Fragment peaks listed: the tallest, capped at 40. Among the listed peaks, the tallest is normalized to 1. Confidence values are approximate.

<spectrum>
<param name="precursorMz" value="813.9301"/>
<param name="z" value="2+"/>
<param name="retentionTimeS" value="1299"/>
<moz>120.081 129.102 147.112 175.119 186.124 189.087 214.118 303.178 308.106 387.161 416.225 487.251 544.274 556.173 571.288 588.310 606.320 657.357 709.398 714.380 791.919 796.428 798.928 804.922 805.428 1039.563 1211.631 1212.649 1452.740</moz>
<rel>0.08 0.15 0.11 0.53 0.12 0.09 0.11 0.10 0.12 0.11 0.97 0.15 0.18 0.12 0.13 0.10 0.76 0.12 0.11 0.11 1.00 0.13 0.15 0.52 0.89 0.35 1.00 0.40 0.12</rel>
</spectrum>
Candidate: STARPPVQTTPSTQR
Chance of being right: 90%
Not ruled out: n/a
Theoretical neutral mass: 1625.8485 Da
Share of listed intensity explained: 64%
Cleavages seen: 6 of 14
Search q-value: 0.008
Precursor neutral mass: 1625.846 Da
Peak annotations:
175.119 y1
303.178 y2
588.310 y5
1211.631 y11
606.320 y11(2+)
189.087 b2
416.225 b4
709.398 b7
1039.563 b10
1452.740 b14
571.288 y5-NH3
804.922 p-H2O(2+)
805.428 p-NH3(2+)

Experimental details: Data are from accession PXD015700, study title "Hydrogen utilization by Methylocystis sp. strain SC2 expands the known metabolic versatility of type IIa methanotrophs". Origin (species): Methylocystis hydrogenophila. The sample: strain: SC2; material: cells. The protease used was trypsin. Instrument for these spectra: Q Exactive.